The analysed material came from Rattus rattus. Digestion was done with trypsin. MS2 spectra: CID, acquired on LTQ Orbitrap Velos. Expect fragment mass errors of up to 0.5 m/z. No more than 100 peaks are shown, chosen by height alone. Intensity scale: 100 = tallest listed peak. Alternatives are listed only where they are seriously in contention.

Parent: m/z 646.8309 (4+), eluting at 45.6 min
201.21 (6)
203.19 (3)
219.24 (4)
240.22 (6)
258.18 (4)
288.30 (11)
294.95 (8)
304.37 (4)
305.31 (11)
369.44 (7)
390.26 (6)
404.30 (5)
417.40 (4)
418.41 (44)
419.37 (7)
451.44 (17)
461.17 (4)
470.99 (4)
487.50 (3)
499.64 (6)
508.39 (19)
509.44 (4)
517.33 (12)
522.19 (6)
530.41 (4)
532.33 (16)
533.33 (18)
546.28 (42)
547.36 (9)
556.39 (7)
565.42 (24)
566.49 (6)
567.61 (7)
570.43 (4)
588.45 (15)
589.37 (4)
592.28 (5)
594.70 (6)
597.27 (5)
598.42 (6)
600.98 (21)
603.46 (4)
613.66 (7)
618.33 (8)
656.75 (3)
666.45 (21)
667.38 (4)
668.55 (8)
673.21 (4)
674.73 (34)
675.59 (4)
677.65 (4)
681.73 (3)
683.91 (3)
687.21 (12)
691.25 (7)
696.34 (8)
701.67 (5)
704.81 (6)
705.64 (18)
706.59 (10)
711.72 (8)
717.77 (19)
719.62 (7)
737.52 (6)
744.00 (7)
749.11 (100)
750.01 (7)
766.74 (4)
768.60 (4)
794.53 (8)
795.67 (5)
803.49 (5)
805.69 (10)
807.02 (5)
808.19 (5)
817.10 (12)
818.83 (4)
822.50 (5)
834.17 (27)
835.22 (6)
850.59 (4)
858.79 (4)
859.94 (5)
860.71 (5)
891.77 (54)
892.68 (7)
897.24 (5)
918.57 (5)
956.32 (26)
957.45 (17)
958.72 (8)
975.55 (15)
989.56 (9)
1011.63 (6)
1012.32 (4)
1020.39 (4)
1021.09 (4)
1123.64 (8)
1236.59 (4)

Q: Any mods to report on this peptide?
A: Yes, it is modified: an iTRAQ 8-plex tag on the N-terminus.

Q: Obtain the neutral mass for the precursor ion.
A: Neutral mass: 2583.294 Da; formula: (m/z − 1.00728) × 4.

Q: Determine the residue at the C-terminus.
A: R, that is, arginine.

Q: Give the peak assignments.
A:
| m/z | ion |
|---|---|
| 749.11 | y11++ |
| 891.77 | y14++ |
| 418.41 | b1 |
| 546.28 | b2 |
| 834.17 | y13++ |
| 956.32 | y15++ |
| 705.64 | y10++ |
| 588.45 | b8++ |
| 975.55 | b6 |
| 288.30 | y2 |
| 805.69 | y12++ |
| 547.36 | b2 13C |
| 419.37 | b1 13C |
| 803.49 | b4 |
| 918.57 | b5 |

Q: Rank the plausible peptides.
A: {"(itraq8)-LQQEDGISFEYHRYPELR": 0.99}

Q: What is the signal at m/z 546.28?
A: What appears at m/z 546.28 is b2, namely the first 2 residues (LQ), charge 1+.

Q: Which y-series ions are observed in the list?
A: y2, y10, y11, y12, y13, y14 and y15.